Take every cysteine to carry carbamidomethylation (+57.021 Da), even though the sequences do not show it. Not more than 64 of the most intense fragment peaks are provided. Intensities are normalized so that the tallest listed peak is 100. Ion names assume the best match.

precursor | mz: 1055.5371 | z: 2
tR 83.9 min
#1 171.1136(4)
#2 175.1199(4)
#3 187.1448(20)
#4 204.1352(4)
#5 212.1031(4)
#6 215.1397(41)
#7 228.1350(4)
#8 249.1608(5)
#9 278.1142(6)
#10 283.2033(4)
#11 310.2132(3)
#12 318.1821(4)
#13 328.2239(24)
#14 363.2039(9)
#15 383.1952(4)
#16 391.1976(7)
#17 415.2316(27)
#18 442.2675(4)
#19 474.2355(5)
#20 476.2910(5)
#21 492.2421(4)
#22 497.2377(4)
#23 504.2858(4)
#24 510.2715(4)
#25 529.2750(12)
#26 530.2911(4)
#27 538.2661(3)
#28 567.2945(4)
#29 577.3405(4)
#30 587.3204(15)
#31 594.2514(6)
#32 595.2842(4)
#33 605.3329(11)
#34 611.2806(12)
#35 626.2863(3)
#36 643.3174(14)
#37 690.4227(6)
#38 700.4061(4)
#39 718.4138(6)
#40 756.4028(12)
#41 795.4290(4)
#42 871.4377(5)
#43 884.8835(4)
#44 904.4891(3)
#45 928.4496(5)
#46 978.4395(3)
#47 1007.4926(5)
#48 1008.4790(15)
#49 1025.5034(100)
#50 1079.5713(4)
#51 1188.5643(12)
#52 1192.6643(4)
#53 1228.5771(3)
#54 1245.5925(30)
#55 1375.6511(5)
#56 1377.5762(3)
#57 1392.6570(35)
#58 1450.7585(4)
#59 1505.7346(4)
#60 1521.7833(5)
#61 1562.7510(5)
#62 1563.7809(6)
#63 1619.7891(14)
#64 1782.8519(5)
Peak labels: 1025.5034 is y10, 215.1397 is b2, 1392.6570 is y13, 1245.5925 is y12, 415.2316 is y4, 328.2239 is b3, 187.1448 is a2, 587.3204 is b6-H2O, 1008.4790 is y10-NH3, 643.3174 is y6, 1619.7891 is y16, 756.4028 is y7, 611.2806 is internal PGDINN, 1188.5643 is y11, 529.2750 is y5, 605.3329 is b6, 391.1976 is internal LYGG, 1563.7809 is b15-H2O, 690.4227 is a7, 718.4138 is b7, 278.1142 is internal YGG, 871.4377 is y8, 928.4496 is y9, 1782.8519 is y17, 1562.7510 is y15, 1007.4926 is y10-H2O, 577.3405 is a6, 204.1352 is y2, 1505.7346 is y14, 700.4061 is b7-H2O, 497.2377 is internal PGDIN, 318.1821 is y3, 383.1952 is internal PGDI, 171.1136 is internal GI, 212.1031 is internal NP, 228.1350 is internal IN, 626.2863 is y6-NH3, 310.2132 is b3-H2O, 904.4891 is b9-H2O
Possible identities:
1. TLLYGGIFGYPGDINNPNGK, firm, 99%
Theoretical neutral mass: 2109.0531 Da | Error: +3.1 ppm | Matched intensity: 82% | Order not fixed by the main ion series: T1-L2, G19-K20

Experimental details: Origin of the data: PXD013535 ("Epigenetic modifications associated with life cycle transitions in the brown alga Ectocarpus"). The material is from Ectocarpus siliculosus. The study surveys histone post-translational modifications in the brown alga Ectocarpus by mass spectrometry of gel-purified histones. It combines this census with ChIP-seq and RNA-seq of sporophyte and gametophyte generations to relate histone marks to generation-biased gene expression. The deposited runs are identification runs. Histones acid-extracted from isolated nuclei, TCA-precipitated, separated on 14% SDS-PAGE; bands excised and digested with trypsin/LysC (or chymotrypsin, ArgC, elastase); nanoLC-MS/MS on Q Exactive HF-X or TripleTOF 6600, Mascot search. Enzymatic digestion was performed using trypsin. The fragmentation method was HCD, and the measurements were made on Q Exactive HF-X.